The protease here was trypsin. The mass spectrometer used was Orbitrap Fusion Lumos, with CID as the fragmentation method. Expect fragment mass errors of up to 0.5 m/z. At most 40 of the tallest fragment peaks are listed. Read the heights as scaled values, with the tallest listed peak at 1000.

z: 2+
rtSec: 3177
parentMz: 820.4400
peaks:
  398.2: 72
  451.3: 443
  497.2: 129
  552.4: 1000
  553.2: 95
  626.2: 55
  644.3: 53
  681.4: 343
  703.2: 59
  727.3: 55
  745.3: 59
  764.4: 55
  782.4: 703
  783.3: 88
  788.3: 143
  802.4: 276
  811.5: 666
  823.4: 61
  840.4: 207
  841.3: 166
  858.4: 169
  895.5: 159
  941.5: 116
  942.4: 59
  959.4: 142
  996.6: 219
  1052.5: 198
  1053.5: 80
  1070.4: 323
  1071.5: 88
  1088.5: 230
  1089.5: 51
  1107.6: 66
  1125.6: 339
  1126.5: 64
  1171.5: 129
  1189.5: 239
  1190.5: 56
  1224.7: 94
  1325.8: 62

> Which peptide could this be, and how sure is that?
NEATVETLTETK[TMTpro] (high, 99%)

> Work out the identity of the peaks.
y1 451.3, y2 552.4, y3 681.4, y4 782.4, y5 895.5, y6 996.6, y7 1125.6, y8 1224.7, y9 1325.8, b6 644.3, b7 745.3, b8 858.4, b9 959.4, b10 1088.5, b11 1189.5, y4-H2O 764.4, y7-H2O 1107.6, b4-H2O 398.2, b5-H2O 497.2, b6-H2O 626.2, b7-H2O 727.3, b8-H2O 840.4, b9-H2O 941.5, b10-H2O 1070.4, b11-H2O 1171.5, parent-H2O²⁺ 811.5, y2 isotope 553.2, y4 isotope 783.3, b10 isotope 1089.5, y7 isotope 1126.5, b11 isotope 1190.5

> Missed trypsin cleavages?
Missed sites: 0.

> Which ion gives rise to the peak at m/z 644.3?
The ion b6 gives the peak at m/z 644.3; it corresponds to the first 6 residues (NEATVE), charge 1+.

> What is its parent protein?
ATP-dependent RNA helicase DDX24 (DDX24, Q9GZR7), residues 556 to 567.

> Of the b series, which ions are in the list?
b6, b7, b8, b9, b10 and b11.